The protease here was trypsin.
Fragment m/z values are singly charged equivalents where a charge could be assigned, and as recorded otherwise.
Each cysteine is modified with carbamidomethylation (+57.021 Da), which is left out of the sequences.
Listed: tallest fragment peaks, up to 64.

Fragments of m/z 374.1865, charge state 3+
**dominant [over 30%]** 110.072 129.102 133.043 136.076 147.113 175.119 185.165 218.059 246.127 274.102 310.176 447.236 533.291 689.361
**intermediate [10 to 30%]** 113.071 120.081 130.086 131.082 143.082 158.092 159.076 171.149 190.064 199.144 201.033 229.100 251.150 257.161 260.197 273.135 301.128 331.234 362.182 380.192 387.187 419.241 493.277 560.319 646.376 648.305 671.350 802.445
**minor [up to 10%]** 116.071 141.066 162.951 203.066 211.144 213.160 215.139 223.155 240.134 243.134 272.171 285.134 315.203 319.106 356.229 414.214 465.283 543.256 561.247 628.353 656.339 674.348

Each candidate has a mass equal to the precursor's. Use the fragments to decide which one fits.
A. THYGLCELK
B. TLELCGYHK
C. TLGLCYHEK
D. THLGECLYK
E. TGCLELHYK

TGCLELHYK, option E. Matched b and y ions per candidate: 2 for A, 3 for B, 2 for C, 2 for D and 8 for E.

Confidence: 0.99
What each peak is: 110.072 = immonium H; 147.113 = y(1); 310.176 = y(2); 129.102 = y(1)-H2O; 136.076 = immonium Y; 689.361 = y(5); 133.043 = immonium C(cam); 447.236 = y(3); 380.192 = internal-ELH; 802.445 = y(6); 130.086 = y(1)-NH3; 131.082 = a(2); 560.319 = y(4); 159.076 = b(2); 671.350 = y(5)-H2O; 362.182 = internal-ELH-H2O; 493.277 = internal-LELH; 414.214 = internal-LHY; 543.256 = internal-ELHY; 141.066 = b(2)-H2O; 319.106 = b(3)